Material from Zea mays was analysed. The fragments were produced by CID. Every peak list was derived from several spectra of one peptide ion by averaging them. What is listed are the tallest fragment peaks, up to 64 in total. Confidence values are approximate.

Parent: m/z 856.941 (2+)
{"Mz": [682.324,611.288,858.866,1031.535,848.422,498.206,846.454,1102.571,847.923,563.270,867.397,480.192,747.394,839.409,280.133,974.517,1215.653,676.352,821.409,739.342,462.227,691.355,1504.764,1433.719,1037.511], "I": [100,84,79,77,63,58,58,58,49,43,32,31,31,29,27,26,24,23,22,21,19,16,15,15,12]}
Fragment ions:
280.133 b3
462.227 y4
480.192 b5-H2O
498.206 b5
563.270 y5
611.288 b6
676.352 y6
682.324 b7
739.342 b8
821.409 y16++
839.409 a9
846.454 y8
847.923 prec-H2O++
848.422 prec-NH3++
867.397 b9
974.517 y9
1031.535 y10
1037.511 b11
1102.571 y11
1215.653 y12
1433.719 y14
1504.764 y15
Call: AHASMLAGQGLITATDR
Match probability: 99%
Matched intensity: 88%
Cleavages seen: 11 of 16
Stretches of unproven order: S4-M5, G10-L11, A14-R17